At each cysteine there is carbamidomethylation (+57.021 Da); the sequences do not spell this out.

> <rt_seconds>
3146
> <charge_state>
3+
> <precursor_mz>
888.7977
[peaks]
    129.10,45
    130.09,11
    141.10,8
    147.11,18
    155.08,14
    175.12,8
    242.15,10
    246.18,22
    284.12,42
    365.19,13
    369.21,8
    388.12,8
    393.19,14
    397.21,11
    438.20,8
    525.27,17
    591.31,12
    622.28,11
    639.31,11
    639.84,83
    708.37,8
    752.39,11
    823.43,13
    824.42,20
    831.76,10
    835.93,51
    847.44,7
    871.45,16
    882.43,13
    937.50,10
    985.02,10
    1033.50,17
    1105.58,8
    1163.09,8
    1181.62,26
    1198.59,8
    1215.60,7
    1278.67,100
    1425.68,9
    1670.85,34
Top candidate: [+43.0058]-KPADLQNLAPGTHPPFITFNSEVK (confident)
Formula: C121H186N32O36
Intensity explained: 81%
Backbone bonds with an ion: 13 of 23
Protein: Chloride intracellular channel protein 4 (CLIC4, Q9Y696)
Position in protein: 62-85
Protein's organism: Homo sapiens
Neutral mass: 2663.371 Da
Residues whose order the peaks leave open: P2-A3, L5-Q6, N7-L8, P10-T12, P15-F16, T18-E22
Identified fragments: 1278.67: y11; 639.84: y11^2; 835.93: y15^2; 129.10: y1-H2O; 284.12: PAD internal; 1670.85: y15; 1181.62: y10; 246.18: y2; 824.42: y7; 147.11: y1; 525.27: PADLQ internal; 871.45: y16^2; 393.19: PGTH internal; 155.08: PG internal; 591.31: y10^2; 130.09: y1-NH3; 397.21: PADL internal; 639.31: PADLQN internal; 242.15: LQ internal; 985.02: y18^2; 831.76: y23^3; 937.50: y8; 1163.09: y21^2; 438.20: b4-NH3; 1105.58: y20^2; 708.37: y12^2

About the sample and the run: Sample organism: Homo sapiens. Recorded for this sample: clinical group: histologically normal; time: fetal; material: testis; extract: basic reversed-phase peptide fractionation; method: basic reversed-phase fractionation, LTQ Orbitrap Elite; fraction: 19. The peptides come from proteins digested with trypsin. The experiment used HCD for fragmentation.